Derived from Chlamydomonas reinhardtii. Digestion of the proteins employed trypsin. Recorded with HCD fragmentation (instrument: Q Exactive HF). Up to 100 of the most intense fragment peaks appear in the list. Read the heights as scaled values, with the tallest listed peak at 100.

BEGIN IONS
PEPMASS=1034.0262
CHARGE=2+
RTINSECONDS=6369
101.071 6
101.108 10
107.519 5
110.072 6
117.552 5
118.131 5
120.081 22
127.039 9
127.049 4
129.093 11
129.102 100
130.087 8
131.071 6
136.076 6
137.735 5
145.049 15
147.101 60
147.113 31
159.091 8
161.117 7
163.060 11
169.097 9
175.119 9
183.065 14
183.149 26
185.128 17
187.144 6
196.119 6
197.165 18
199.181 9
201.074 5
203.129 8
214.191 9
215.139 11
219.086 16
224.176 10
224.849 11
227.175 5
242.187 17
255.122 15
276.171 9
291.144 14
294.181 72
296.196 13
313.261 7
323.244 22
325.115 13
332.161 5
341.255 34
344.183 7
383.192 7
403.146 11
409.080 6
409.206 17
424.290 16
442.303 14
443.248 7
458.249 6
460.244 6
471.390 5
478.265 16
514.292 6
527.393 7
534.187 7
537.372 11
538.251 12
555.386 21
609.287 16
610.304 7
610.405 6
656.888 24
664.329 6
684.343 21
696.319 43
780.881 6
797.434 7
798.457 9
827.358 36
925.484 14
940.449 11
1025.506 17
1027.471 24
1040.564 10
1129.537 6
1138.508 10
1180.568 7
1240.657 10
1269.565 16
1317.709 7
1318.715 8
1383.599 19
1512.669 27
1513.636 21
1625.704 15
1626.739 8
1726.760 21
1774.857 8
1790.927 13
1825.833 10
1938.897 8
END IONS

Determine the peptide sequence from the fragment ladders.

Precursor m/z 1034.0262, charge 2+, neutral mass 2066.038 Da.

y ladder, read from the C-terminal end, beginning with water plus a proton (19.018):
y1 147.113: +128.095 = K
y2 294.181: +147.068 = F
y3 409.206: +115.025 = D
y4 538.251: +129.045 = E
y5 609.287: +71.036 = A
y6 696.319: +87.032 = S
y7 827.358: +131.039 = M
y8 940.449: +113.091 = L/I
y9 1027.471: +87.022 = S
y11 1269.565: +242.094 = tentatively N + Q, order unknown
y12 1383.599: +114.034 = N
y 1825.833: +442.234 = unidentified residues
From: last y ion; to: whole peptide (MH+); difference: 241.21 = unidentified residues

b ladder (N-terminus first), start = proton (1.007):
b2 242.187: +241.180 = tentatively K + L/I, order unknown
b3 341.255: +99.068 = V
b4 442.303: +101.048 = T
b5 555.386: +113.083 = L/I
b7 798.457: +243.071 = tentatively D + Q, or E + N, order unknown
b9 1040.564: +242.107 = tentatively E + L/I, or N + Q, order unknown

b 555.386 plus y 1383.599 differs from the neutral mass plus two protons by 129.07 = E

That gives [241.180]VTLEN[242.107]SLMSAEDFK; these steps do not settle the rest. Each L may be isoleucine.

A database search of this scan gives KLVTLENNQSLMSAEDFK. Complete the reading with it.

The gap of 241.180 is KL, calculated 241.179.
The gap of 242.107 is NQ, calculated 242.102.
Total: 2066.035 Da calculated, 2066.038 Da from the precursor.

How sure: 99%
Peaks accounted for: 129.10 = y1-H2O, 294.18 = y2, 696.32 = y6, 827.36 = y7, 341.26 = b3, 147.11 = y1, 1512.67 = y13, 1027.47 = y9, 323.24 = b3-H2O, 120.08 = immonium F, 555.39 = b5, 1383.60 = y12, 242.19 = b2, 1025.51 = p-NH3 2+, 409.21 = y3, 1269.57 = y11, 424.29 = b4-H2O, 609.29 = y5, 442.30 = b4, 538.25 = y4, 537.37 = b5-H2O, 940.45 = y8, 215.14 = TL internal, 403.15 = SAED internal, 224.18 = b2-H2O, 1040.56 = b9, 101.11 = a1, 1825.83 = y16, 1138.51 = y10-NH3, 214.19 = a2, 798.46 = b7, 276.17 = y2-H2O, 130.09 = y1-NH3, 527.39 = a5, 313.26 = a3, 344.18 = TLE internal, 443.25 = VTLE internal, 187.14 = TL-CO internal, 101.07 = immonium Q, 332.16 = SLM internal